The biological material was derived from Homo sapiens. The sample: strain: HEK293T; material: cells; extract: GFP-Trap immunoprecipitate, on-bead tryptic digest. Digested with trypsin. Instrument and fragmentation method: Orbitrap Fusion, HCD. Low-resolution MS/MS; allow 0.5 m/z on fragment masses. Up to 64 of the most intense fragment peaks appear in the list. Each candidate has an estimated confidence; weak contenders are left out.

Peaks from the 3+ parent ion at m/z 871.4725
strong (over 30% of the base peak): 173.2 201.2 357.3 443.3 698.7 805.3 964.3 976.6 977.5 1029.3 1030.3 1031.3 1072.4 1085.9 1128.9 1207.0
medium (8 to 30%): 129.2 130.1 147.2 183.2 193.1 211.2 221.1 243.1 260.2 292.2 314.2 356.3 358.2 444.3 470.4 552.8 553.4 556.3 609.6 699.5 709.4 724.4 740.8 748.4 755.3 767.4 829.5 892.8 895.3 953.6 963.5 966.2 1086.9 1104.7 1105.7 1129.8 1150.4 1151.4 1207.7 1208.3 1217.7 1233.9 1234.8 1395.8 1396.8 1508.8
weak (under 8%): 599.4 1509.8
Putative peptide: SILEIMHKEAQDIKFTEEIPLK
P(correct): 0.99
Molecular formula: C118H194N28O36S | Calculated mass: 2611.3931 Da | Bond coverage: 15 of 21 | Species: Homo sapiens
Explained peaks: 129.2: y1-H2O; 147.2: y1; 173.2: a2; 183.2: b2-H2O; 201.2: b2; 243.1: y2-NH3; 260.2: y2; 314.2: b3; 357.3: y3; 358.2: y3 isotope; 443.3: b4; 444.3: b4 isotope; 470.4: y4; 556.3: b5; 599.4: y5; 609.6: y10++; 698.7: b12++; 724.4: y18+++; 755.3: b13++; 767.4: y19+++; 829.5: y7; 892.8: b15++; 895.3: y15++; 963.5: y16++; 976.6: y8; 977.5: y8 isotope; 1029.3: y17++; 1072.4: b18++; 1085.9: y18++; 1104.7: y9; 1105.7: y9 isotope; 1128.9: b19++; 1150.4: y19++; 1207.0: y20++; 1217.7: y10; 1233.9: b21++; 1395.8: b12; 1396.8: b12 isotope; 1508.8: b13; 1509.8: b13 isotope